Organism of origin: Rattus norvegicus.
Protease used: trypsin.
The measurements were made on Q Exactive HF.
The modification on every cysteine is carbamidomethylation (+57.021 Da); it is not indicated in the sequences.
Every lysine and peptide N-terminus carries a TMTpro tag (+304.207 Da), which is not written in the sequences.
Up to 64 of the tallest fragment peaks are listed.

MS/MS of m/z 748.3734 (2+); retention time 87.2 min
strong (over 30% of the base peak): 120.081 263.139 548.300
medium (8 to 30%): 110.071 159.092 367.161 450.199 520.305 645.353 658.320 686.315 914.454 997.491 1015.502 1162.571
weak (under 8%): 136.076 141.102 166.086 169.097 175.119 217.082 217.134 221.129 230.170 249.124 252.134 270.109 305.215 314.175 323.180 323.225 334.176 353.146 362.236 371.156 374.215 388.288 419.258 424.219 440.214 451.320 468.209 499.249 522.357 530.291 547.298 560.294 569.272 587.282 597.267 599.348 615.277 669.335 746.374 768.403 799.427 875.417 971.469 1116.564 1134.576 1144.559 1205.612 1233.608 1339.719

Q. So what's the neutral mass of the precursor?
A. First m/z − 1.00728, then × 2: 1494.732 Da.

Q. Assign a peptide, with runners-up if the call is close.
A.
1) GGEPPGDTFAPF, 0.99

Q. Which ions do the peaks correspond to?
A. 120.081 is Imm-F, 141.102 is internal AP-CO, 166.086 is y1, 169.097 is internal AP, 217.082 is internal DT, 221.129 is internal TF-CO, 249.124 is internal TF, 252.134 is internal PPG, 263.139 is y2, 270.109 is internal PGD, 305.215 is intact tag, 334.176 is y3, 362.236 is b1, 367.161 is internal PPGD, 371.156 is internal PGDT, 419.258 is b2, 468.209 is internal PPGDT, 520.305 is a3, 530.291 is b3-H2O, 548.300 is b3, 615.277 is internal PPGDTF, 645.353 is b4, 799.427 is b6, 914.454 is b7, 997.491 is b8-H2O, 1015.502 is b8, 1134.576 is a9, 1144.559 is b9-H2O, 1162.571 is b9, 1205.612 is a10, 1233.608 is b10

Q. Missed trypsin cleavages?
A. Missed cleavages: none.